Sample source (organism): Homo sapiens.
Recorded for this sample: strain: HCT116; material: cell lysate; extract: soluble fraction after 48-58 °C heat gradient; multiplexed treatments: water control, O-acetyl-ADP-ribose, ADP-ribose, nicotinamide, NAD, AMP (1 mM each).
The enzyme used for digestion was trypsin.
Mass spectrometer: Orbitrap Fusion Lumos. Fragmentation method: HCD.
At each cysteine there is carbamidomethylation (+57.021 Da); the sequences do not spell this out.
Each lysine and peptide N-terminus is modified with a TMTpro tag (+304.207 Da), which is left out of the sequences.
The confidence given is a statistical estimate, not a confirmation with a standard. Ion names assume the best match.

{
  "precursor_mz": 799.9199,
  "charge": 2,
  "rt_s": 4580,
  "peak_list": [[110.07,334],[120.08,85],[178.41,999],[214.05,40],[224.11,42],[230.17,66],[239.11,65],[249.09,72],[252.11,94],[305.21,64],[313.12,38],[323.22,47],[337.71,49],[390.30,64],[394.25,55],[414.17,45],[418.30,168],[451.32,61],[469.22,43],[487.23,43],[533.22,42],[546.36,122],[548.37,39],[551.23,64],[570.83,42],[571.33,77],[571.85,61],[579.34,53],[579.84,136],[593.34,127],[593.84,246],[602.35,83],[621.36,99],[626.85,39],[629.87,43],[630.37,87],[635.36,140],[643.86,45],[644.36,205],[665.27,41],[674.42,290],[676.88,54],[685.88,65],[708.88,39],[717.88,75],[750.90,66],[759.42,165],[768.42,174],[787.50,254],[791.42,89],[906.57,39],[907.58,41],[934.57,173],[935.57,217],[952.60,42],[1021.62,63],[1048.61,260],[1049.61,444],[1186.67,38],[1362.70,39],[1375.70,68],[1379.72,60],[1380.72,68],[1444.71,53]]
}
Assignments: 313.12 = y2; 414.17 = y3; 551.23 = y4; 665.27 = y5; 418.30 = b1; 546.36 = b2; 674.42 = b3; 787.50 = b4; 934.57 = b5; 1048.61 = b6; 593.34 = b7 2+; 643.86 = b8 2+; 487.23 = y4-CH4SO; 533.22 = y4-H2O; 390.30 = a1; 906.57 = a5; 110.07 = imm H; 120.08 = imm F; 305.21 = intact tag; 907.58 = a5 isotope
First choice: LQQLFNHTM(ox)F
How sure: near certain, 99%
Calculated mass: 1597.8247 Da
Precursor mass error: +0.3 ppm
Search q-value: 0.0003
Residues the ladder does not order: M9-F10